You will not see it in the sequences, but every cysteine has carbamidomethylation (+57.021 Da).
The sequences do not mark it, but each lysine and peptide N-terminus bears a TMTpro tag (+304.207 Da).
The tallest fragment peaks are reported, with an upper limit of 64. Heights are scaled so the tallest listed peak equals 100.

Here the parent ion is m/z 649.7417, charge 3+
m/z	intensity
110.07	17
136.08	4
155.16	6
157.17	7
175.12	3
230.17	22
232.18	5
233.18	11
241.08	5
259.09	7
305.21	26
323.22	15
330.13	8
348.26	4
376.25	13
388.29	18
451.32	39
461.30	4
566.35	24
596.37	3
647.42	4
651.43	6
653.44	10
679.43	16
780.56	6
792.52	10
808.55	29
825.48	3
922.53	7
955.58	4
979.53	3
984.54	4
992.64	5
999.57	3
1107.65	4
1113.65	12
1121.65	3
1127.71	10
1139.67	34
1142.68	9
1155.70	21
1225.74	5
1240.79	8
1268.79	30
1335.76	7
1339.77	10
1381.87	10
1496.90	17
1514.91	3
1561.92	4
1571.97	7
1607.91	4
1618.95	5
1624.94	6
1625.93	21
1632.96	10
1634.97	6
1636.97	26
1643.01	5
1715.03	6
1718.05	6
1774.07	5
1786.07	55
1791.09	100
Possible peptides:
1. AKPSYLIDK - very strong
PTMs: only the fixed ones
Monoisotopic mass: 1946.2022 Da
Explained intensity: 40%
Cleavages seen: 7 of 8
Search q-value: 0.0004
Protein match: Nck-associated protein 1 (NCKAP1, A0A9F5IF59)
Neutral mass: 1946.203 Da
Fragment annotation:
* 451.32 = y1
* 1139.67 = y7
* 1268.79 = b6
* 808.55 = b2
* 305.21 = whole tag
* 566.35 = y2
* 1155.70 = b5
* 1496.90 = b8
* 679.43 = y3
* 376.25 = b1
* 1127.71 = a5
* 1381.87 = b7
* 792.52 = y4
* 1240.79 = a6
* 1571.97 = y8
* 780.56 = a2
* 992.64 = b4
* 136.08 = Y immonium
* 348.26 = a1
* 955.58 = y5
* 1121.65 = y7-H2O

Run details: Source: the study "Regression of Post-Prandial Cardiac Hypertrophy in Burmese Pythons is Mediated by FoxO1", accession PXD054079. Derived from Python bivittatus. Conditions of this sample: material: heart ventricle tissue; mixed: pooled feeding timepoints (TMT multiplex). The digest was prepared with trypsin. What were the spectra measured on? Q Exactive HF-X. The peak lists were processed by MaxQuant, which moves fragments of known charge to their 1+ m/z.